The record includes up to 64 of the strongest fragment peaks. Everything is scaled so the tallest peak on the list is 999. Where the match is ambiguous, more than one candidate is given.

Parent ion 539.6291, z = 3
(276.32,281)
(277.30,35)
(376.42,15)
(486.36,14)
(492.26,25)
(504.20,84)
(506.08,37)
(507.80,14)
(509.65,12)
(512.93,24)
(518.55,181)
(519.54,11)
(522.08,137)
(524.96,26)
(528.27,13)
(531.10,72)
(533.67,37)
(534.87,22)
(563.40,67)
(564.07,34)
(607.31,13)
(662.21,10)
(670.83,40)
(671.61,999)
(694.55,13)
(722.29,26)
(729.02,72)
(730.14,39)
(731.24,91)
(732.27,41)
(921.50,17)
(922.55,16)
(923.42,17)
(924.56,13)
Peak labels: 276.32 is y2, 492.26 is y4, 506.08 is b4²⁺, 533.67 is precursor-H2O³⁺, 563.40 is b5²⁺, 607.31 is y5, 671.61 is b7²⁺, 722.29 is y6
ID: [TMTpro]-TK[TMTpro]GDDTDTR - 95%
Modifications: a TMTpro tag on the N-terminus and a TMTpro tag on K2 | Precursor error: -0.5 ppm | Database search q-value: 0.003 | Residues the ladder does not order: T1-G3, T6-D7, T8-R9

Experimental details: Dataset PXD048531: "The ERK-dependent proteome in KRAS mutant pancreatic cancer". Sample source (organism): Homo sapiens. Recorded for this sample: material: cultured cells; health: pancreatic ductal adenocarcinoma (KRAS mutant); extract: total peptides (global proteome); multiplexed conditions: SCH772984 1 uM vs vehicle (DMSO), 1 h and 24 h; fraction: 15. The digestion used trypsin. Tandem mass spectra were obtained on Orbitrap Fusion Lumos by means of CID fragmentation. Fragment tolerance: 0.5 m/z.